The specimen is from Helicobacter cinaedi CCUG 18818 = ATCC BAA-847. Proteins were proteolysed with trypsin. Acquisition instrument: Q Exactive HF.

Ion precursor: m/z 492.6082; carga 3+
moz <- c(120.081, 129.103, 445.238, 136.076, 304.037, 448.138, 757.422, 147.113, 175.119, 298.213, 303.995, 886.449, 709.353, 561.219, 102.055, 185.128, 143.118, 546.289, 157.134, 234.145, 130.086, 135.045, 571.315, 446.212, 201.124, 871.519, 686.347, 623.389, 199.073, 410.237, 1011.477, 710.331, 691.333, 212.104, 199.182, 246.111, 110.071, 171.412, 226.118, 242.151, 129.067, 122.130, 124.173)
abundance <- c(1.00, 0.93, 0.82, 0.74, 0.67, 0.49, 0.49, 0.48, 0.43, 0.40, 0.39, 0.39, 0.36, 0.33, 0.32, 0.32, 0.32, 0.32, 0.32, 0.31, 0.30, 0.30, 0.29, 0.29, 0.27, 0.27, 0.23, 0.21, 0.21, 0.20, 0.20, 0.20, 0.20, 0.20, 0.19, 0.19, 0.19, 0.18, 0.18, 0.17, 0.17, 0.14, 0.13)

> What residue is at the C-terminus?
Lysine, symbol K.

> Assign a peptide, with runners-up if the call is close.
- LALLQEVYTPNSK (0.99)

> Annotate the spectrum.
y1-H2O	129.103
y4	445.238
Y immonium	136.076
y1	147.113
b3	298.213
y6	709.353
E immonium	102.055
b2	185.128
y5	546.289
a2	157.134
y2	234.145
y1-NH3	130.086

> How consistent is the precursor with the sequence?
The theoretical m/z is 492.6083, which gives an error of -0.3 ppm.

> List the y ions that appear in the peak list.
y1, y2, y4, y5 and y6.

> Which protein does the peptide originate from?
Disulphide isomerase (HCBAA847_2339, A0AAI8QI83), residues 198 to 210.